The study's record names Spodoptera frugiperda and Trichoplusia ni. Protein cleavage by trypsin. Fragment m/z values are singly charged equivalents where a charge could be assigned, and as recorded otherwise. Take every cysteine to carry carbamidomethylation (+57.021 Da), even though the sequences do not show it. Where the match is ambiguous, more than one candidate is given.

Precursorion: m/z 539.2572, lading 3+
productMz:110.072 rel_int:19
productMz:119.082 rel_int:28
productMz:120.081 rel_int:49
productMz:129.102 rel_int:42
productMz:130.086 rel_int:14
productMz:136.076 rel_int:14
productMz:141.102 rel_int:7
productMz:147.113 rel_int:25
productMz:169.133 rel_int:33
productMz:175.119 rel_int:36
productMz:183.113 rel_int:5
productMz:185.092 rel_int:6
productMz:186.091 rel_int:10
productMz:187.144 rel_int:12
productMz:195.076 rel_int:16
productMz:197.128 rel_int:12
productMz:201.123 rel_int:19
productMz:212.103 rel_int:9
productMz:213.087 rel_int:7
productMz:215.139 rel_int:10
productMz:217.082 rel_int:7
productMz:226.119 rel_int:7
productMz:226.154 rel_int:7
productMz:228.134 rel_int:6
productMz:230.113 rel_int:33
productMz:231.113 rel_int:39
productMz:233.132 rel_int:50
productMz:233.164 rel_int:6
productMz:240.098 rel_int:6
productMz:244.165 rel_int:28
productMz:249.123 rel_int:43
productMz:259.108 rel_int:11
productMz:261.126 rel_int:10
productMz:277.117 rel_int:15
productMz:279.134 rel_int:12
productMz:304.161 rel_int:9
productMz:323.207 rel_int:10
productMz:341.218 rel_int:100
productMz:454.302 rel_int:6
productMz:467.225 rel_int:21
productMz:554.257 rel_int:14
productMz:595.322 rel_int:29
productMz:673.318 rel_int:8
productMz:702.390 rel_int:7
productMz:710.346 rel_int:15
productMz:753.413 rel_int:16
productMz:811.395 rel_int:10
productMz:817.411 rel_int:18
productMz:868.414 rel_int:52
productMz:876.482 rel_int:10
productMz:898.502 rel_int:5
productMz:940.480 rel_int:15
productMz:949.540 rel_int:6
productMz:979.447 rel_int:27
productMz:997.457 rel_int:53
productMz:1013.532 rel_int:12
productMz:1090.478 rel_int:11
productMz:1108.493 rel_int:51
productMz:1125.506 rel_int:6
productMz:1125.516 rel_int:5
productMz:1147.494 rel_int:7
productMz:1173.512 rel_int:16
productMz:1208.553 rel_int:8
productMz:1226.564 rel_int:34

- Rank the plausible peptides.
  EFITQEGTDKYER
How sure: 99%
Close rivals: n/a

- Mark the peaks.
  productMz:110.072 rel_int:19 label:unknown
productMz:119.082 rel_int:28 label:unknown
productMz:120.081 rel_int:49 label:imm. F
productMz:129.102 rel_int:42 label:unknown
productMz:130.086 rel_int:14 label:unknown
productMz:136.076 rel_int:14 label:imm. Y
productMz:141.102 rel_int:7 label:unknown
productMz:147.113 rel_int:25 label:unknown
productMz:169.133 rel_int:33 label:unknown
productMz:175.119 rel_int:36 label:y1
productMz:183.113 rel_int:5 label:unknown
productMz:185.092 rel_int:6 label:unknown
productMz:186.091 rel_int:10 label:unknown
productMz:187.144 rel_int:12 label:IT-CO internal
productMz:195.076 rel_int:16 label:unknown
productMz:197.128 rel_int:12 label:IT-H2O internal
productMz:201.123 rel_int:19 label:unknown
productMz:212.103 rel_int:9 label:TQ-H2O internal
productMz:213.087 rel_int:7 label:unknown
productMz:215.139 rel_int:10 label:IT internal
productMz:217.082 rel_int:7 label:TD internal
productMz:226.119 rel_int:7 label:unknown
productMz:226.154 rel_int:7 label:unknown
productMz:228.134 rel_int:6 label:unknown
productMz:230.113 rel_int:33 label:TQ internal
productMz:231.113 rel_int:39 label:unknown
productMz:233.132 rel_int:50 label:unknown
productMz:233.164 rel_int:6 label:unknown
productMz:240.098 rel_int:6 label:unknown
productMz:244.165 rel_int:28 label:unknown
productMz:249.123 rel_int:43 label:a2
productMz:259.108 rel_int:11 label:b2-H2O
productMz:261.126 rel_int:10 label:unknown
productMz:277.117 rel_int:15 label:b2
productMz:279.134 rel_int:12 label:unknown
productMz:304.161 rel_int:9 label:y2
productMz:323.207 rel_int:10 label:unknown
productMz:341.218 rel_int:100 label:unknown
productMz:454.302 rel_int:6 label:unknown
productMz:467.225 rel_int:21 label:y3
productMz:554.257 rel_int:14 label:y9-H2O^2
productMz:595.322 rel_int:29 label:y4
productMz:673.318 rel_int:8 label:unknown
productMz:702.390 rel_int:7 label:unknown
productMz:710.346 rel_int:15 label:y5
productMz:753.413 rel_int:16 label:unknown
productMz:811.395 rel_int:10 label:y6
productMz:817.411 rel_int:18 label:unknown
productMz:868.414 rel_int:52 label:y7
productMz:876.482 rel_int:10 label:unknown
productMz:898.502 rel_int:5 label:unknown
productMz:940.480 rel_int:15 label:unknown
productMz:949.540 rel_int:6 label:unknown
productMz:979.447 rel_int:27 label:y8-H2O
productMz:997.457 rel_int:53 label:y8
productMz:1013.532 rel_int:12 label:unknown
productMz:1090.478 rel_int:11 label:unknown
productMz:1108.493 rel_int:51 label:y9-NH3
productMz:1125.506 rel_int:6 label:unknown
productMz:1125.516 rel_int:5 label:y9
productMz:1147.494 rel_int:7 label:unknown
productMz:1173.512 rel_int:16 label:unknown
productMz:1208.553 rel_int:8 label:y10-H2O
productMz:1226.564 rel_int:34 label:y10

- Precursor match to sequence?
  With a calculated m/z of 539.2581, the error comes to -1.7 ppm.

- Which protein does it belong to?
  Muscle-specific protein 300 kDa isoform X1 (LOC118265080, A0A9R0F4L3, Spodoptera frugiperda), residues 13543 to 13555 (shared; other genes: 1).